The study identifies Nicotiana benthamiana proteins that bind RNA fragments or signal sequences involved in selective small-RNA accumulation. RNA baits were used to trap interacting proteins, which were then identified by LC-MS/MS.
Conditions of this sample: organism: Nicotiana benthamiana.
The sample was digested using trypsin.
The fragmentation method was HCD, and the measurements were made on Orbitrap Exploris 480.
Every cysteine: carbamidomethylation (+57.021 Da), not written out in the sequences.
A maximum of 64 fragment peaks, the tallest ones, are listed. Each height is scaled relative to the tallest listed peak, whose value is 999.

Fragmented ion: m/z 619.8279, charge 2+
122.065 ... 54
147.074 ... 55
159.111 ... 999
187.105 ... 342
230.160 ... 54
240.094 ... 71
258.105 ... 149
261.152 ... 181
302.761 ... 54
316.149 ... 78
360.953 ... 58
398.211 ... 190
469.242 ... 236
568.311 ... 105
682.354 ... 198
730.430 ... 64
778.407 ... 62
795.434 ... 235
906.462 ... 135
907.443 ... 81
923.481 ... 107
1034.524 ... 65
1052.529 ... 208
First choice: SVEQLNVAHNK
Certainty: 99%
Next best: none found
Molecular formula: C52H87N17O18; Calculated monoisotopic mass: 1237.6415 Da; Backbone bonds with an ion: 8 of 10; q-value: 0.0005
Fragment annotation: a2 = 159.111; b2 = 187.105; int(EQ-H2O) = 240.094; int(EQ) = 258.105; y2 = 261.152; b3 = 316.149; y3 = 398.211; y4 = 469.242; y5 = 568.311; y6 = 682.354; y7-NH3 = 778.407; y7 = 795.434; y8-NH3 = 906.462; y8 = 923.481; y9-H2O = 1034.524; y9 = 1052.529